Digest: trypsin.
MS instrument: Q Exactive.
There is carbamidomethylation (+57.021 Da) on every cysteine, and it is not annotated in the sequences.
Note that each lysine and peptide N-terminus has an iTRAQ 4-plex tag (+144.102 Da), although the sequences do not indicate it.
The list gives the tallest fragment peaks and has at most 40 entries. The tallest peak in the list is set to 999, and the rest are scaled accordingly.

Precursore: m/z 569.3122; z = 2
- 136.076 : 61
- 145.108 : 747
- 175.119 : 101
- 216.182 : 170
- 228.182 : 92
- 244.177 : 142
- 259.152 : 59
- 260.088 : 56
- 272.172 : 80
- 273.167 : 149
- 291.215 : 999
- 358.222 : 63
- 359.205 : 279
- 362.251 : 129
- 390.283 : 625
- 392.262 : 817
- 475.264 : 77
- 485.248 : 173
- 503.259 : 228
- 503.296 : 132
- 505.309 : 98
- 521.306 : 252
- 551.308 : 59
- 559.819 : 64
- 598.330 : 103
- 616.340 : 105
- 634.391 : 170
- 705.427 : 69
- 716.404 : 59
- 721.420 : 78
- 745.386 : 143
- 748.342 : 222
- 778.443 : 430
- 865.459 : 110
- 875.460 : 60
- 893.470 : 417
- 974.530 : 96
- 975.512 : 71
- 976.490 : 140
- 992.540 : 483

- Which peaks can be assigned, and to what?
  * 291.215 = y1
* 390.283 = y2
* 505.309 = y3
* 705.427 = y5
* 865.459 = y6
* 273.167 = b1
* 748.342 = b5
* 145.108 = tag ion

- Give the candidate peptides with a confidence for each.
  QCSLDVK
Estimated probability: 0.99
Lower-ranked matches: none found

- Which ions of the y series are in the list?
  y1, y2, y3, y5 and y6.

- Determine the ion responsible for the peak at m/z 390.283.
  The signal at m/z 390.283 corresponds to y2, namely the last 2 residues (VK), charge 1+.

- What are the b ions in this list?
  b1 and b5.

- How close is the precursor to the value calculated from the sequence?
  The error is -0.4 ppm, given a calculated m/z of 569.3124.